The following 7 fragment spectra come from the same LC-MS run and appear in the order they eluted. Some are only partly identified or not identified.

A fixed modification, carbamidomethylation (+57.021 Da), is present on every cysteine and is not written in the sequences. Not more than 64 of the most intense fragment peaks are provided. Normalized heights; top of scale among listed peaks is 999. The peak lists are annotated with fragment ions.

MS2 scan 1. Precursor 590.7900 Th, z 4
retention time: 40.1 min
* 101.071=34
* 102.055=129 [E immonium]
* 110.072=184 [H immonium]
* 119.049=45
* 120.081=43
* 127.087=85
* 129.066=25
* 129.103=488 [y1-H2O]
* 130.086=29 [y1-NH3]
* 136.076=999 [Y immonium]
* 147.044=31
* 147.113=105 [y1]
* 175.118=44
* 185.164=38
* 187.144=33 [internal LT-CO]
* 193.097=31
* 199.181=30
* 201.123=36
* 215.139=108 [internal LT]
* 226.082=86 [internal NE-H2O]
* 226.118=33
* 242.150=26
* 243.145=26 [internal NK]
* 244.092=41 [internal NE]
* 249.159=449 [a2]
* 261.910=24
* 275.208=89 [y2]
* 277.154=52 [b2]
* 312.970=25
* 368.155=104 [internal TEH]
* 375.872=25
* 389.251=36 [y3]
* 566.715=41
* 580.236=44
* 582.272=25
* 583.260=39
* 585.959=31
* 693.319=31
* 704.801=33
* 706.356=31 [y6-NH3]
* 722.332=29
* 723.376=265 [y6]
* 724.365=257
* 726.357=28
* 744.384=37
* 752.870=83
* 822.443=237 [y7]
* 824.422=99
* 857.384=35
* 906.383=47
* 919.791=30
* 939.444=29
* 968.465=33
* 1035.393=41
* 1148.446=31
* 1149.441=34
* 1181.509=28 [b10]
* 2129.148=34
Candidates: {"YLTEHPDPNNENIVGYNNKK via the M+1 peak": "moderate"}

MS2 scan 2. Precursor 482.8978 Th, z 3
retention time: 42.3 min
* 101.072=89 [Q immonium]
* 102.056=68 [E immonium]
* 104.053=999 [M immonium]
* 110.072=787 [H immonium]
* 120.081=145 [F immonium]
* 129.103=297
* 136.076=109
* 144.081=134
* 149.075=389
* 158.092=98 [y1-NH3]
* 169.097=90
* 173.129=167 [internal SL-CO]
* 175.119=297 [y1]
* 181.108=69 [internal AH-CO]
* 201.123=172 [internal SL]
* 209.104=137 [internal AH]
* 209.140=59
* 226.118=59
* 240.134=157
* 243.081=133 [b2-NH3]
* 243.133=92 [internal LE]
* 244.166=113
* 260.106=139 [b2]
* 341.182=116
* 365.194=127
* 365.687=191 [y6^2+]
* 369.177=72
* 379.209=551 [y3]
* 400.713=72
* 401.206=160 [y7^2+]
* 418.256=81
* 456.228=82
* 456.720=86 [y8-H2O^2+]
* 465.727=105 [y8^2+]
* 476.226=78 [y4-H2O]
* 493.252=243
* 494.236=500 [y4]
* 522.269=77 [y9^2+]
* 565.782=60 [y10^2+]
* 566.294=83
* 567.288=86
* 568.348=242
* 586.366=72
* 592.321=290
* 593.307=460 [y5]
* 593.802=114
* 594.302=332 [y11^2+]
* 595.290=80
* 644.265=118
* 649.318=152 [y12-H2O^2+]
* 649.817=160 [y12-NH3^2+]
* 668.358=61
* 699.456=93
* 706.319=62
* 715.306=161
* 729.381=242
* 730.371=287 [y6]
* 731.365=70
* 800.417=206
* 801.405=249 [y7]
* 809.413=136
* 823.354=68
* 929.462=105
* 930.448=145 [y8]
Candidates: {"MQGSLEAHVN(deam)GFR": "very high"}
Modified residues: deamidation on N10; Calculated monoisotopic mass: 1445.6721 Da; Bond coverage: 10 of 12

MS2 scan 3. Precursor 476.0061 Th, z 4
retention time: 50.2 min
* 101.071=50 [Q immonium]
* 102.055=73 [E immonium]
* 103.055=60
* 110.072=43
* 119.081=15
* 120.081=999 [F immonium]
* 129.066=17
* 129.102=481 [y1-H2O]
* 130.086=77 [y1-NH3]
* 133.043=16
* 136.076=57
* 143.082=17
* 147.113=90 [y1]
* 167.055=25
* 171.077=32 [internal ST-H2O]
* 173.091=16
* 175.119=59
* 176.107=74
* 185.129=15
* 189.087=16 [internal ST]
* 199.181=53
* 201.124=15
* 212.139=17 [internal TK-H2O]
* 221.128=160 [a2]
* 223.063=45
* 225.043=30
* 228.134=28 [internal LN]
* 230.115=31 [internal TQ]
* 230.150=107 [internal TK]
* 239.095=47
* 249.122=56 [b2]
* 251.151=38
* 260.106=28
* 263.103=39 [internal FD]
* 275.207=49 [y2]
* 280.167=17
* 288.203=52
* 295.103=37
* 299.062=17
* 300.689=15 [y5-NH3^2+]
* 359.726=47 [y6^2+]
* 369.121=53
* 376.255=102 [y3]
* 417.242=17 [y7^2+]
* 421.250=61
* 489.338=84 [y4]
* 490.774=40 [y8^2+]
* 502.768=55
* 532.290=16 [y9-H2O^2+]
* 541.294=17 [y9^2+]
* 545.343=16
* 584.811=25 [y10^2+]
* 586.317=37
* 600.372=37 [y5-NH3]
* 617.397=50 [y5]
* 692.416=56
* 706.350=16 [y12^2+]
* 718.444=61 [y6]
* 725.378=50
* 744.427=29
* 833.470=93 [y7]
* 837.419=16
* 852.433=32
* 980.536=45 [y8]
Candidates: {"FTKLNESTFDTQITKK": "very high"}
Modified residues: none; Calculated monoisotopic mass: 1899.9942 Da; Bond coverage: 12 of 15

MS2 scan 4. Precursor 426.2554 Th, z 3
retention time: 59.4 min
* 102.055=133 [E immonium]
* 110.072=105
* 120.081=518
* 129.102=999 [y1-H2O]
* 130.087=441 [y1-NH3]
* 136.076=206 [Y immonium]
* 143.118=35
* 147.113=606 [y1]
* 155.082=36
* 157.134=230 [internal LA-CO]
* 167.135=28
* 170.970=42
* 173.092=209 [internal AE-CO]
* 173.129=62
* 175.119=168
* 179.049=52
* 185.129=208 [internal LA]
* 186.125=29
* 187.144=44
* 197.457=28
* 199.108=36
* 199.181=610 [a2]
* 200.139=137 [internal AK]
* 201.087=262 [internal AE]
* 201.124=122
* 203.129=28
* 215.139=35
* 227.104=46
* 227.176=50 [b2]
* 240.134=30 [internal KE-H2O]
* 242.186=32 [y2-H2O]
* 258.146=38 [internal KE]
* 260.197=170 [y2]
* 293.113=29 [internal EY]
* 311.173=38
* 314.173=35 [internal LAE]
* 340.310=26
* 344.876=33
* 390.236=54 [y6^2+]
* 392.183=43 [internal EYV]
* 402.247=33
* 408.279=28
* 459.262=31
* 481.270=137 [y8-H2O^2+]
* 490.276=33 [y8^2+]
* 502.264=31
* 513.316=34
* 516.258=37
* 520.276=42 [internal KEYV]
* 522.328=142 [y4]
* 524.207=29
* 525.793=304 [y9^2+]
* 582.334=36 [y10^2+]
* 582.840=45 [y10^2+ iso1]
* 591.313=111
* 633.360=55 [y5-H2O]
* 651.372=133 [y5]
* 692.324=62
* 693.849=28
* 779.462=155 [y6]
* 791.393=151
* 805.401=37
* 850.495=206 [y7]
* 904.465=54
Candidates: {"LLAEAKEYVIK": "very high"}
Modified residues: none; Calculated monoisotopic mass: 1275.7438 Da; Bond coverage: 9 of 10

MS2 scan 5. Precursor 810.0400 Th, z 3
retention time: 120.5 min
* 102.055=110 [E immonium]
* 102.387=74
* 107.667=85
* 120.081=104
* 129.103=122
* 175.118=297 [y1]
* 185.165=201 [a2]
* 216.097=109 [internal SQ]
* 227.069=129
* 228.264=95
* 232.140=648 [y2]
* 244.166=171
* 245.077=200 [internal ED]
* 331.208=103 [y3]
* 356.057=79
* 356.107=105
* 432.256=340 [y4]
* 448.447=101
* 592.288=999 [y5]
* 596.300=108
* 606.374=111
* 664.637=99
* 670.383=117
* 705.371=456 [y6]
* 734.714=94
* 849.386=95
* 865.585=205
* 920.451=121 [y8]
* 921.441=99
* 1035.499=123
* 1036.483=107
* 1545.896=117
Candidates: {"VLGENYTLEDEEDSQICTVGR via the M+1 peak": "high"}
Modified residues: only the fixed ones; Calculated monoisotopic mass: 2426.0907 Da; Bond coverage: 7 of 20

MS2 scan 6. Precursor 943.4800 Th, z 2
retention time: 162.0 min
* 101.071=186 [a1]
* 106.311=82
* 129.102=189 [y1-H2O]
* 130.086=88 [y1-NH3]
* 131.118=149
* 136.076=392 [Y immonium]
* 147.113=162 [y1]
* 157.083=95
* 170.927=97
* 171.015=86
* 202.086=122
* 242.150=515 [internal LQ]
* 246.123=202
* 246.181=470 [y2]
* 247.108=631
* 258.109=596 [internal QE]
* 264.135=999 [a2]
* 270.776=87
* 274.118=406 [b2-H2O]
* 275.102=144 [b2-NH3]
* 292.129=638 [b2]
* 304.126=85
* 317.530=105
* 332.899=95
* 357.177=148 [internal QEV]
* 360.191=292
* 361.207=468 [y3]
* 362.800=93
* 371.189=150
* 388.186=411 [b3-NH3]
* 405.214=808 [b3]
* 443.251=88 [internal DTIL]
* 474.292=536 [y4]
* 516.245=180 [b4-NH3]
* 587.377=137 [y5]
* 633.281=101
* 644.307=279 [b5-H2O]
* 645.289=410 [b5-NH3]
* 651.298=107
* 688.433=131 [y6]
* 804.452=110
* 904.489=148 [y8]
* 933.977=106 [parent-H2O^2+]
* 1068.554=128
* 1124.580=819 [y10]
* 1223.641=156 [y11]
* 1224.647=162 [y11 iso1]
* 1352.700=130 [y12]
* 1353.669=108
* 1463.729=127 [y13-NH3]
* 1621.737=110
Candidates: {"QYLQEVGYTDTILDVK via the M+1 peak": "high"}
Modified residues: none; Calculated monoisotopic mass: 1883.9517 Da; Bond coverage: 12 of 15

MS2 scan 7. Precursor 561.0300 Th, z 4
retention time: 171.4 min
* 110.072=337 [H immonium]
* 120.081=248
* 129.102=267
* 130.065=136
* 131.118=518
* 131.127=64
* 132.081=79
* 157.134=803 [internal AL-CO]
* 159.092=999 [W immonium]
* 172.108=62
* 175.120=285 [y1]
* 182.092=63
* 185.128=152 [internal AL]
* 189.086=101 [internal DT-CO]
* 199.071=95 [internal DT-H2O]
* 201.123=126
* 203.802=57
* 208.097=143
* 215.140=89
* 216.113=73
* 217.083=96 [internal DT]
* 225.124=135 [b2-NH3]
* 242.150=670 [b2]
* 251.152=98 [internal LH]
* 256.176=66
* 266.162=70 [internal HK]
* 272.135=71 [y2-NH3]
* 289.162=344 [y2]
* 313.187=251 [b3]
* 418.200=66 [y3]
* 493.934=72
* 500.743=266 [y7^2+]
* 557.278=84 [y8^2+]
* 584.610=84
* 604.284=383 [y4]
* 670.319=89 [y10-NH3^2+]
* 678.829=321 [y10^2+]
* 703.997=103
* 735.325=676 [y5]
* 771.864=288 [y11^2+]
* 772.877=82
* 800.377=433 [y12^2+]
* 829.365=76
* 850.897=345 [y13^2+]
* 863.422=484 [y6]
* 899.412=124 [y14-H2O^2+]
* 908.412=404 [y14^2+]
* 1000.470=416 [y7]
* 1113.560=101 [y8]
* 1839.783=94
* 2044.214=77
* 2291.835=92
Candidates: {"LQALDTGWNELHKMWENR": "very high"}
Modified residues: none; Calculated monoisotopic mass: 2240.0797 Da; Bond coverage: 15 of 17

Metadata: Sample organism: Homo sapiens. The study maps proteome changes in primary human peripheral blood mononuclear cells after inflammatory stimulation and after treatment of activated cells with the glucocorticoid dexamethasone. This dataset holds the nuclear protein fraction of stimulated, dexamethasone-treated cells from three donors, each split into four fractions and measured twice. The sample: material: peripheral blood mononuclear cells; treatment: inflammatory stimulation plus dexamethasone; extract: nuclear proteins; method: Q Exactive LC-MS/MS. Proteins were cut into peptides with trypsin. Fragmentation technique: HCD.